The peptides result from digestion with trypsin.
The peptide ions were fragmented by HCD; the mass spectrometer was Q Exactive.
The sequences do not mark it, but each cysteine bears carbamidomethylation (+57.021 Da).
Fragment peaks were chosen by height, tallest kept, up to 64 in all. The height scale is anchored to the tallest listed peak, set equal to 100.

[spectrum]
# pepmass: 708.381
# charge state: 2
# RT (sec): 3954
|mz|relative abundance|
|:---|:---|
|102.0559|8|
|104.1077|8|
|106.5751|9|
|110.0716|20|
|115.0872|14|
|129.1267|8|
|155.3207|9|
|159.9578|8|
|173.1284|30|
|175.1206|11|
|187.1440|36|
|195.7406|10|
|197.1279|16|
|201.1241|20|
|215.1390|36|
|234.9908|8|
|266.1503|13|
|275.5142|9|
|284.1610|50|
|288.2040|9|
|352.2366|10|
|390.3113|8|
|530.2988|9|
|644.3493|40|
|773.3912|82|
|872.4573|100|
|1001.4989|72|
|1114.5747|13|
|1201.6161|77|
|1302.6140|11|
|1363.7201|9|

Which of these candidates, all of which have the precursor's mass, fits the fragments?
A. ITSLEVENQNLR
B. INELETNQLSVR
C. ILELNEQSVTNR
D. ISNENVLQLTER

(A)
For the b and y ions, the match counts are 10 for A, 2 for B, 1 for C and 2 for D.

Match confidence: secure, 99%
What each peak is: immonium E (102.0559) | internal SL-CO (173.1284) | y1 (175.1206) | a2 (187.1440) | b2-H2O (197.1279) | internal SL (201.1241) | b2 (215.1390) | b3-H2O (284.1610) | y2 (288.2040) | y4 (530.2988) | y5 (644.3493) | y6 (773.3912) | y7 (872.4573) | y8 (1001.4989) | y9 (1114.5747) | y10 (1201.6161)